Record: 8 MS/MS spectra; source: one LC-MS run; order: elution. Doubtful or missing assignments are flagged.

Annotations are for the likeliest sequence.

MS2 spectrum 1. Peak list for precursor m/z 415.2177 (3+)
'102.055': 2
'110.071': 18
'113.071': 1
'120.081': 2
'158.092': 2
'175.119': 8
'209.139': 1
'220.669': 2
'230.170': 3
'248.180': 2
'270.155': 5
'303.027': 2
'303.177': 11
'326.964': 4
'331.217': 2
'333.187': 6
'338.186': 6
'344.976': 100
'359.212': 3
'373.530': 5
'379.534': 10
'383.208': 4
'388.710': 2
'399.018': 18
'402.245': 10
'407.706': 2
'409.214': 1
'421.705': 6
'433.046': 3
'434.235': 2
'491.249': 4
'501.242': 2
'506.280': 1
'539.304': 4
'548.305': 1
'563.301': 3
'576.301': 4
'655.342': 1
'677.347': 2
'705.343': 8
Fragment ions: immonium H = 110.07; y3 = 303.18; y4 = 402.25; b4 = 705.34; y1 = 175.12; b5++ = 421.71; y5++ = 270.16; b2 = 491.25; y5 = 539.30; whole tag = 230.17; y1-NH3 = 158.09; b1 = 331.22; a4 = 677.35; precursor-H2O+++ = 409.21
Peptide call: (tmt)-TC(cam)VDHVAGR (medium, 75%)

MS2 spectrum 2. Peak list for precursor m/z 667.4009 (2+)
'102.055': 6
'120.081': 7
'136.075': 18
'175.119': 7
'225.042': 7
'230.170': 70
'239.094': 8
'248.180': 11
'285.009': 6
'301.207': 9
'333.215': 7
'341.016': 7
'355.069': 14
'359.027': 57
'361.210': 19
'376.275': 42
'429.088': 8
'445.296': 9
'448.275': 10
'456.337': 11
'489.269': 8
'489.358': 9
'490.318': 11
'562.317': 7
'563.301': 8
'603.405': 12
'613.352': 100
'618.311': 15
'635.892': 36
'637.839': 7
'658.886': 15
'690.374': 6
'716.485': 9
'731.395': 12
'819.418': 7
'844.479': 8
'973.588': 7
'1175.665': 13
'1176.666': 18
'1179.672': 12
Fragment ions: whole tag = 230.17; y1 = 376.28; b1 = 361.21; b3 = 618.31; precursor-NH3++ = 658.89; y3 = 603.41; b4 = 731.40; y2 = 490.32; y4 = 716.49; b5 = 844.48; b2 = 489.27; y6 = 973.59; a1 = 333.22; immonium E = 102.06
Peptide call: (tmt)-MQEILNK(tmt) (high, 99%)
Mods: a TMT 6/10/11-plex tag on the N-terminus and a TMT 6/10/11-plex tag on K7
Monoisotopic mass: 1332.7841 Da
Error: +2.4 ppm
Residues the ladder does not order: none

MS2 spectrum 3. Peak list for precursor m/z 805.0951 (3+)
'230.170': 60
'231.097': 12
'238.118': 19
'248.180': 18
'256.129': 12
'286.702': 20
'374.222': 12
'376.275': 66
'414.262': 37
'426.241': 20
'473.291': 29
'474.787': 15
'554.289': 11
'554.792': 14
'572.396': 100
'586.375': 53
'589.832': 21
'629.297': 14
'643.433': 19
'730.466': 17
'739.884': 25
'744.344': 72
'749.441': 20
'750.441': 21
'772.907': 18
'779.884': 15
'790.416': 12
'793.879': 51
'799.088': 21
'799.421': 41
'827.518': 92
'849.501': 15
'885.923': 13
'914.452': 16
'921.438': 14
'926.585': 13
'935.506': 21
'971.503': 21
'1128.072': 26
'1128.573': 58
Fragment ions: y3 = 572.40; y6 = 827.52; y1 = 376.28; whole tag = 230.17; b4 = 586.38; precursor-NH3+++ = 799.42; y6++ = 414.26; b3 = 473.29; y12++ = 739.88; precursor-H2O+++ = 799.09; b7 = 935.51; b5 = 749.44; y3++ = 286.70; y4 = 643.43; internal PSA-H2O = 238.12; y5 = 730.47; y15++ = 914.45; y7 = 926.59; internal TE = 231.10; internal PSA = 256.13; b2 = 374.22
Peptide call: (tmt)-GSVIYGENGETEVPSAPVK(tmt) + a sodium ion in place of a proton (+21.982 Da) (site open) (fairly high, 90%)

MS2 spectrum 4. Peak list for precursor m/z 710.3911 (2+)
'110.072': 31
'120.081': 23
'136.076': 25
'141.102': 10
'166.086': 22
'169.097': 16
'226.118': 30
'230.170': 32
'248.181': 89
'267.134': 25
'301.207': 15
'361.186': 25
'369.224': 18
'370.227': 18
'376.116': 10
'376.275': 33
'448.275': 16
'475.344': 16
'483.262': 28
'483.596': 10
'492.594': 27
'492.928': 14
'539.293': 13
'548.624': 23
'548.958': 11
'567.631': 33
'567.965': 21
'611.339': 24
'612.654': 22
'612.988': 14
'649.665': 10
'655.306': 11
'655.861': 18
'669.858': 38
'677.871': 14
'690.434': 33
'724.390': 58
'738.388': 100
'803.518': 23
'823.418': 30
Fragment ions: y4 = 690.43; y1 = 376.28; whole tag = 230.17; y5 = 803.52; y2 = 475.34
Peptide call: AAMEDVLSQVK(tmt) (fairly high, 85%)
Mods: a TMT 6/10/11-plex tag on K11
Monoisotopic mass: 1418.7642 Da
Error: +2.4 ppm
Residues the ladder does not order: A1-V6, S8-Q9

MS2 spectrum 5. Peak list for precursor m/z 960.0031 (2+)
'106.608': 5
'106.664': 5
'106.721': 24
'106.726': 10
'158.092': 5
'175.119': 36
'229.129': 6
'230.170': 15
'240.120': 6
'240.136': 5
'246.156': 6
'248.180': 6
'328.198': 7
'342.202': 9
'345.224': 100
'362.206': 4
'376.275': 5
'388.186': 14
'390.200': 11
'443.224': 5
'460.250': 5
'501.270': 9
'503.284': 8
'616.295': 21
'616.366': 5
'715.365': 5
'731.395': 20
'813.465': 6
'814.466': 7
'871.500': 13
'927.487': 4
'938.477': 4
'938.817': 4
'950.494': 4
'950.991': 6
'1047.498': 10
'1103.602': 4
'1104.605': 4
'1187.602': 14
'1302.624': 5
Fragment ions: y3 = 345.22; y1 = 175.12; b4 = 731.40; whole tag = 230.17; y12 = 1187.60; y8 = 871.50; b1 = 390.20; b8 = 1047.50; internal LLD = 342.20; b2 = 503.28; y3-NH3 = 328.20; precursor-NH3++ = 950.99; b3 = 616.37; y13 = 1302.62; y1-NH3 = 158.09; precursor-H2O++ = 950.49; a1 = 362.21
Peptide call: (tmt)-C(cam)LLDSGGDVQGLELGR at M+1 (fairly high, 90%)
Mods: a TMT 6/10/11-plex tag on the N-terminus and carbamidomethylation on C1
Monoisotopic mass: 1916.9829 Da
Residues the ladder does not order: S5-D8, V9-E13, L14-G15

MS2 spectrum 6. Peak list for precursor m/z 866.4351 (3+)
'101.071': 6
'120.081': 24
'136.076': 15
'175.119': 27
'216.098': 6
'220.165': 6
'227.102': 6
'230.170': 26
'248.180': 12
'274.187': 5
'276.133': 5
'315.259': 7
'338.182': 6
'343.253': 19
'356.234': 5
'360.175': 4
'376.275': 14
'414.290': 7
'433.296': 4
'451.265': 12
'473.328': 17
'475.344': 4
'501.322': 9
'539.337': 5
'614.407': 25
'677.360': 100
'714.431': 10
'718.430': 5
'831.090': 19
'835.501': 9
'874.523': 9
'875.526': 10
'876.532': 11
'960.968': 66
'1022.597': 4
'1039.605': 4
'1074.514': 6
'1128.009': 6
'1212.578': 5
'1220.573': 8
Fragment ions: y5 = 677.36; y1 = 175.12; whole tag = 230.17; b4 = 614.41; immonium F = 120.08; b1 = 343.25; a3 = 473.33; immonium Y = 136.08; y3 = 451.27; b6 2nd isotope = 876.53; b6 isotope = 875.53; b6 = 874.52; b3 = 501.32; a1 = 315.26; b2 = 414.29; internal PE = 227.10; y2 = 338.18; internal QS = 216.10; immonium Q = 101.07; internal FQ = 276.13
Peptide call: (tmt)-IASLPYFQSQSGQFDPELYR + a sodium ion in place of a proton (+21.982 Da) (site open) (low, 40%)

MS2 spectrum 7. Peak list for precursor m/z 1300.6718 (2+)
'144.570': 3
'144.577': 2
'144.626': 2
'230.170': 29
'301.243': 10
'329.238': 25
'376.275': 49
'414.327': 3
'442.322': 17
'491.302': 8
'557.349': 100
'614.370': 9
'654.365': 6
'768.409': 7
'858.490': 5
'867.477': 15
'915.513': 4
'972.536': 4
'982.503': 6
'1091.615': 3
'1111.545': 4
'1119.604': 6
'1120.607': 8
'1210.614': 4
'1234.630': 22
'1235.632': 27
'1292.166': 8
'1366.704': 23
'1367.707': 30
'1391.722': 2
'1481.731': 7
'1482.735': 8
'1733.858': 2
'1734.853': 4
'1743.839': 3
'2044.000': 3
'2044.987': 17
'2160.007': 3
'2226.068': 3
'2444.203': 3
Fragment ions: b3 = 557.35; y1 = 376.28; y10 isotope = 1367.71; whole tag = 230.17; b10 isotope = 1235.63; b1 = 329.24; y10 = 1366.70; b10 = 1234.63; b2 = 442.32; y5 = 867.48; a1 = 301.24; b4 = 614.37; y11 isotope = 1482.74; y2 = 491.30; b9 isotope = 1120.61; y4 = 768.41; y11 = 1481.73; b9 = 1119.60; y3 = 654.37; y6 = 982.50; b6 = 858.49; b15 isotope = 1734.85; b7 = 915.51; y8 = 1210.61; y7 = 1111.55; b8 = 972.54; y17 = 2044.00; a9 = 1091.62; a2 = 414.33; b15 = 1733.86
Peptide call: (tmt)-VIDGPFGGFN(deam)GVVEDVNYDK(tmt) (high, 99%)
Mods: a TMT 6/10/11-plex tag on the N-terminus, deamidation on N10 and a TMT 6/10/11-plex tag on K20
Monoisotopic mass: 2599.3212 Da
Error: +3.0 ppm
Residues the ladder does not order: P5-F6, G11-V12

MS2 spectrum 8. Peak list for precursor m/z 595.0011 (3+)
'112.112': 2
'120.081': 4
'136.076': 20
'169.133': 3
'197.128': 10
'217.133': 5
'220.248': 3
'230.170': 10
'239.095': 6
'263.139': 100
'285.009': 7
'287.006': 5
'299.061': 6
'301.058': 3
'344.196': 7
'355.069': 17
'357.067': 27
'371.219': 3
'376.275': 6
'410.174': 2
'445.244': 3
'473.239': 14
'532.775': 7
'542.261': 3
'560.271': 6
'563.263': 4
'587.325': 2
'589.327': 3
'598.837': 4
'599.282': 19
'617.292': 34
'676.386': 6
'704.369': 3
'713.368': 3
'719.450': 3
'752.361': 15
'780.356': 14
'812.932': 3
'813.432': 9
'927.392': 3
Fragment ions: whole tag = 230.17; y1 = 376.28; y8++ = 598.84; y4 = 719.45; precursor-NH3+++ = 589.33; b3 = 587.33
Peptide call: (tmt)-VEELLNDITEK(tmt) and a sodium ion in place of a proton (+21.982 Da), position not fixed by the fragments (very low, 30%)

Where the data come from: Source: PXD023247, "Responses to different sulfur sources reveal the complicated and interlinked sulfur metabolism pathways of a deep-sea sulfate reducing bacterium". The biological material was derived from Oceanidesulfovibrio marinus. Sample details: run type: fraction series; strain: CS1; material: cells. Protease: trypsin. Instrument: Q Exactive Plus, HCD.